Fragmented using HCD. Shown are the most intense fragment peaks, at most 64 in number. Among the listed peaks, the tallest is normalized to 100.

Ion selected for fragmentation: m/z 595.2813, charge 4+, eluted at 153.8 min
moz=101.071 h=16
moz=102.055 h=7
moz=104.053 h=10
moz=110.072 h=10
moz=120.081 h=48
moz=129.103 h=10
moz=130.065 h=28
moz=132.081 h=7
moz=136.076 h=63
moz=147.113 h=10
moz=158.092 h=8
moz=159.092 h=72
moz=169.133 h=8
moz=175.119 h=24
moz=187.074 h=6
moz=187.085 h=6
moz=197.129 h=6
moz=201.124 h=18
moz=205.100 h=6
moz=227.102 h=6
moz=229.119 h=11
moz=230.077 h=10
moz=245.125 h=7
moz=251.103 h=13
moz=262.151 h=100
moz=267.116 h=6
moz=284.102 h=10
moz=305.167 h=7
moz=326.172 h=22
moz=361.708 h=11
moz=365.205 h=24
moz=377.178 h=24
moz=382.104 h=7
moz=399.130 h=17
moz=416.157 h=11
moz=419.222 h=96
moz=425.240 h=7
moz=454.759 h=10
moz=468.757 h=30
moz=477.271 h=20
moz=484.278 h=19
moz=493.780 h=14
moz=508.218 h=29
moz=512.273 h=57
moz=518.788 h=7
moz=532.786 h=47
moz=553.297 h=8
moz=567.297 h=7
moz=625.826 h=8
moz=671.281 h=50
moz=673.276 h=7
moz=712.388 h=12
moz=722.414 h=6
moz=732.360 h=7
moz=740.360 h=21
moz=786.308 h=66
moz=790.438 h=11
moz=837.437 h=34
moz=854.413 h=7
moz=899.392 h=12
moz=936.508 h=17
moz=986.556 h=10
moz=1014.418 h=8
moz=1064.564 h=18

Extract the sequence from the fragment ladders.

Precursor record: m/z 595.2813 | charge 4+ | neutral mass 2377.096 Da.

y series, read from the C-terminus, starting from water plus a proton (19.018):
y1 175.119: +156.101 = R
y2 262.151: +87.032 = S
y3 377.178: +115.027 = D
y4 508.218: +131.040 = M
y5 671.281: +163.063 = Y
y6 786.308: +115.027 = D
y7 899.392: +113.084 = L/I
y8 1014.418: +115.026 = D
MH+ - last y ion: 1363.69 = a gap, left open

b series from the N-terminal end, starting value H+ (1.007):
b ion 365.205: +364.198 = a gap, left open
b ion 512.273: +147.068 = F
b ion 722.414: +210.141 = tentatively L/I + P, order unknown
b ion 837.437: +115.023 = D
b ion 936.508: +99.071 = V
b ion 1064.564: +128.056 = Q

b 1064.564 plus y 1014.418 differs from the neutral mass plus two protons by 300.13 = tentatively H + Y, or N + W, order unknown

What the steps support is [364.198 Da]F[210.141 Da]DVQ[300.13 Da]DLDYMDSR; they leave the rest open. Leu and Ile weigh the same, so both are written L.

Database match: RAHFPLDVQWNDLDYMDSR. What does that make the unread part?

The gap of 364.198 is RAH, calculated 364.197.
The gap of 210.141 is PL, calculated 210.137.
The gap of 300.13 is WN, calculated 300.122.
Calculated mass 2377.091 Da; observed 2377.096 Da.

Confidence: secure, 99%
Ion assignments:
* 175.119 = y1 +R
* 262.151 = y2 +S
* 377.178 = y3 +D
* 508.218 = y4 +M
* 671.281 = y5 +Y
* 786.308 = y6 +D
* 899.392 = y7 +L
* 1014.418 = y8 +D
* 365.205 = b3 +RAH
* 512.273 = b4 +F
* 305.167 = b5++ +P
* 722.414 = b6 +L
* 361.708 = b6++
* 837.437 = b7 +D
* 419.222 = b7++
* 936.508 = b8 +V
* 468.757 = b8++
* 1064.564 = b9 +Q
* 532.786 = b9++
* 625.826 = b10++ +W
* 740.360 = b12++ +ND
* 854.413 = b14++ +LD
* 158.092 = y1-NH3
* 245.125 = y2-NH3
* 484.278 = a4
* 201.124 = internal LD-CO
* 229.119 = internal LD
* 230.077 = internal ND
* 326.172 = internal PLD
* 416.157 = internal WND
* 425.240 = internal PLDV
* 553.297 = internal PLDVQ
* 101.071 = imm Q
* 104.053 = imm M
* 110.072 = imm H
* 120.081 = imm F
* 136.076 = imm Y
* 159.092 = imm W